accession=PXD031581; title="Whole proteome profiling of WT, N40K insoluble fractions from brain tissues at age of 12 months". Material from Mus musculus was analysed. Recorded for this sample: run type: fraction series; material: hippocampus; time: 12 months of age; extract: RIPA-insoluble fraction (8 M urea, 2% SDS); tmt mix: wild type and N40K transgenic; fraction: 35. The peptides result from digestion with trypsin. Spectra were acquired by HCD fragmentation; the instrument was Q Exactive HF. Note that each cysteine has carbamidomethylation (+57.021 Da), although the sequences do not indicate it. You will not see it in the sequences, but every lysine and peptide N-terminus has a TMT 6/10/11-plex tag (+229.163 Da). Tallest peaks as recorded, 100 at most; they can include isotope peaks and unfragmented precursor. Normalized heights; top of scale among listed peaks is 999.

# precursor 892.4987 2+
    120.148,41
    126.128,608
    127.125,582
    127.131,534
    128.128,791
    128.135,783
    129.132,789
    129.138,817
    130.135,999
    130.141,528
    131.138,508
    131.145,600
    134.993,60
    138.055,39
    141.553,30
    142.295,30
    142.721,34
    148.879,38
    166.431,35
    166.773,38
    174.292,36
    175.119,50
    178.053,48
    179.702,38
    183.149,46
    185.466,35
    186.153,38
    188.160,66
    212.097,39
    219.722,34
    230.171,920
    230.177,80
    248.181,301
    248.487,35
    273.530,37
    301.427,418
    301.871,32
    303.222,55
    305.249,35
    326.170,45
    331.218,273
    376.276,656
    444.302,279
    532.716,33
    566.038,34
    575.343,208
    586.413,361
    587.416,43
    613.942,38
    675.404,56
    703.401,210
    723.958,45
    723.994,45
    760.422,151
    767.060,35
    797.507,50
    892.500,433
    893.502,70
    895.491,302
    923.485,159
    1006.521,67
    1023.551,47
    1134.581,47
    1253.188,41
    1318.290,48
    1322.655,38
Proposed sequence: TLMQGYM[Oxidation]QPLK
ID confidence: 0.99
Next best: -
Molecular formula: C74[13C]8H136N16[15N]2O21S2
Monoisotopic mass: 1782.9778 Da
From protein: Rho guanine nucleotide exchange factor 17 (Arhgef17, Q80U35)
Residues: 1080-1090
Protein's organism: Mus musculus
Measured neutral mass: 1782.983 Da
Fragment matches: reporter 126.128, reporter 127.125, reporter 127.131, reporter 128.128, reporter 128.135, reporter 129.132, reporter 129.138, reporter 130.135, reporter 130.141, reporter 131.138, reporter 131.145, tag ion 230.171, a(1) 303.222, b(1) 331.218, y(1) 376.276, b(2) 444.302, b(3) 575.343, y(3) 586.413, y(3) iso1 587.416, a(4) 675.404, b(4) 703.401, b(5) 760.422, y(5)-CH4SO 797.507, precursor 2+ 892.500, a(6) 895.491, b(6) 923.485, b(7)-CH4SO 1006.521, b(8)-CH4SO 1134.581